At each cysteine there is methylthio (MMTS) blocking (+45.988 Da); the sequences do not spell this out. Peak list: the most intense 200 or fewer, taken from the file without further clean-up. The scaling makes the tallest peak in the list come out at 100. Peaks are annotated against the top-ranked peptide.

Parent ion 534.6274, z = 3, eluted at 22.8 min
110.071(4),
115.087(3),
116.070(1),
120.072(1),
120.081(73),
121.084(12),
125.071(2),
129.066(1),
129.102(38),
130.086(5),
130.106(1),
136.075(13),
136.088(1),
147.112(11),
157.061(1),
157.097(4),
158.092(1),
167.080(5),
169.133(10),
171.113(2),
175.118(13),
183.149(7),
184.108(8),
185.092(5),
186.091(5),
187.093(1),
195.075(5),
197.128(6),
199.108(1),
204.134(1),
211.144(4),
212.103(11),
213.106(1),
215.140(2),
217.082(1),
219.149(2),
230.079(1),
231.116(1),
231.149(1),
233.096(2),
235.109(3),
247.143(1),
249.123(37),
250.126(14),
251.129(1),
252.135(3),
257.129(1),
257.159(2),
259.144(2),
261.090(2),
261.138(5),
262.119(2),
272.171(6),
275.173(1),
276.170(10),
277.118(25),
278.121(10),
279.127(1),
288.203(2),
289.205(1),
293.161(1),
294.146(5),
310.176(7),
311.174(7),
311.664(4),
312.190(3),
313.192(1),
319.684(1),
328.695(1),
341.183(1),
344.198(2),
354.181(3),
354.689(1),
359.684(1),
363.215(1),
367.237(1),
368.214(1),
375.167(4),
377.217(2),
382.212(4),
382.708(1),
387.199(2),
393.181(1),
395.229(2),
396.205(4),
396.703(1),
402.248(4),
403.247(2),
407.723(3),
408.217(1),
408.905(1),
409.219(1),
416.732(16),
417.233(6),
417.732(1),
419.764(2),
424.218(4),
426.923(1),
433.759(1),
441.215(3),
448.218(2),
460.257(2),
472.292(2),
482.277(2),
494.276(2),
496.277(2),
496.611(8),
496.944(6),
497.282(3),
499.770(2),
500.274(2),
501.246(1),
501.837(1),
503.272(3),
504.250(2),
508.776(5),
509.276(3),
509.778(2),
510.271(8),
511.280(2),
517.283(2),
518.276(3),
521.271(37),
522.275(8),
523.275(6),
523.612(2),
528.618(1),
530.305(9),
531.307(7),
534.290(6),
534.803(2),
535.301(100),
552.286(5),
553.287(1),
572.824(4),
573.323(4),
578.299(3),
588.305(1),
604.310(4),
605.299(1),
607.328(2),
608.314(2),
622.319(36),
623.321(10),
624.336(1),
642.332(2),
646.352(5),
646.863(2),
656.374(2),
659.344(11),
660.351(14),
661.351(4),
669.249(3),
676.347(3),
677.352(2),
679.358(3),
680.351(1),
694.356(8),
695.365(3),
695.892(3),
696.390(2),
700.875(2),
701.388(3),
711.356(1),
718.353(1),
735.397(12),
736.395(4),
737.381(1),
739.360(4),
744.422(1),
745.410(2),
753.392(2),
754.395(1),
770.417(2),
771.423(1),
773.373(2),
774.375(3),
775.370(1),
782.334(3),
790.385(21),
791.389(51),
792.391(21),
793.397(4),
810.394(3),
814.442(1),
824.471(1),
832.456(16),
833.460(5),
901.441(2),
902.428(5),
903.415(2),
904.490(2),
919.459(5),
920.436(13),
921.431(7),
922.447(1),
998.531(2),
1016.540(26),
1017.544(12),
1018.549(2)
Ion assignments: y1 (147.112), y2 (310.176), y3 (424.218), y4 (521.271), y4^2 (261.138), y5 (622.319), y5^2 (311.664), y6 (735.397), y7 (832.456), y7^2 (416.732), y9 (1016.540), y9^2 (508.776), y10^2 (572.824), y11^2 (646.352), y12^2 (695.892), y13^2 (744.422), y13^3 (496.611), b2 (212.103), b3 (311.174), b7 (770.417), y1-18 (129.102), y1-17 (130.086), y4-17 (504.250), y5-18 (604.310), y5-17 (605.299), y7-18 (814.442), y7-18^2 (407.723), y7-17^2 (408.217), y9-18 (998.531), y9-18^2 (499.770), b2-17 (195.075), b3-18 (293.161), b3-17 (294.146), b4-17 (441.215), b7-17 (753.392), a2 (184.108), precursor-18^3 (528.618), int(PS-28) (157.097), int(PS-18) (167.080), int(PV-28) (169.133), int(TP-28) (171.113), int(PI-28) (183.149), int(PS) (185.092), int(PV) (197.128), int(TP) (199.108), int(PI) (211.144), int(IT) (215.140), int(VF-28) (219.149), int(VF) (247.143), int(FK) (276.170), int(PIT) (312.190), int(PVF) (344.198), int(PNY) (375.167), int(PSPI) (395.229), int(FKPS) (460.257), int(PVFK) (472.292), int(PSPIT) (496.277), int(PVFKPS) (656.374), imm F (120.081), imm Y (136.075), imm F+i (121.084), y1-18+i (130.106), b2+i (213.106), y7^2+i (417.233), y7^2+2i (417.732), y13^3+i (496.944), y13^3+2i (497.282), y9-18^2+i (500.274), y9^2+i (509.276), y9^2+2i (509.778), y4+i (522.275), y10^2+i (573.323), y5+i (623.321), y12^2+i (696.390), y6+i (736.395), b7-17+i (754.395), b7+i (771.423), y7+i (833.460), y9+i (1017.544), y9+2i (1018.549)
Proposed peptide: NPVFKPSPITPNYK
P(correct): 0.99
Close rivals: none close
Chemical formula: C76H116N18O20 | Calculated monoisotopic mass: 1600.8613 Da | Explained intensity: 48% | Order not fixed by the main ion series: P6-S7

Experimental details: Protease for the digest: trypsin. Acquired on Orbitrap Exploris 480 with HCD.